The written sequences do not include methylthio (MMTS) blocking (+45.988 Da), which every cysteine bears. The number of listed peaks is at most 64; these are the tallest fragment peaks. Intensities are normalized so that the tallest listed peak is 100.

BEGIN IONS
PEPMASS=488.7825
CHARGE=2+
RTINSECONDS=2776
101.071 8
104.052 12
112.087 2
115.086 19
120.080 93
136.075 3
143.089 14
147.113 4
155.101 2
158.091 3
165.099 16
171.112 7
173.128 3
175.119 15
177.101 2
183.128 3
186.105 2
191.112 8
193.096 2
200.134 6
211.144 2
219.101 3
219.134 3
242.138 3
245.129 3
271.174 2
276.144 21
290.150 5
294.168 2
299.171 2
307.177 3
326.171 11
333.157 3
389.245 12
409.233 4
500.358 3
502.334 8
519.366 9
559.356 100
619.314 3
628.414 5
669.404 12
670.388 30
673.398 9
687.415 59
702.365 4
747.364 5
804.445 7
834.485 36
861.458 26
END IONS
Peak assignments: {"175.119": "y1", "389.245": "y3", "502.334": "y4", "559.356": "y5", "687.415": "y6", "834.485": "y7", "290.150": "b3", "158.091": "y1-NH3", "271.174": "y5-H2O^2", "669.404": "y6-H2O", "670.388": "y6-NH3", "409.233": "y7-NH3^2", "115.086": "a2", "171.112": "int(GL)", "299.171": "int(QGL)", "333.157": "int(FQG)", "101.071": "immonium Q", "112.087": "immonium R-NH3", "120.080": "immonium F"}
Assignment: AAFQGLLTR
Chance of being right: 99%
Modifications: none | Formula: C44H73N13O12 | Explained intensity: 68% | Bond coverage: 6 of 8 | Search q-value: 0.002 | Observed mass: 975.550 Da | Stretches of unproven order: L7-T8

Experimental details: The sample under study is from Acipenser baerii. The enzyme used for digestion was trypsin. Acquisition instrument: Orbitrap Exploris 480.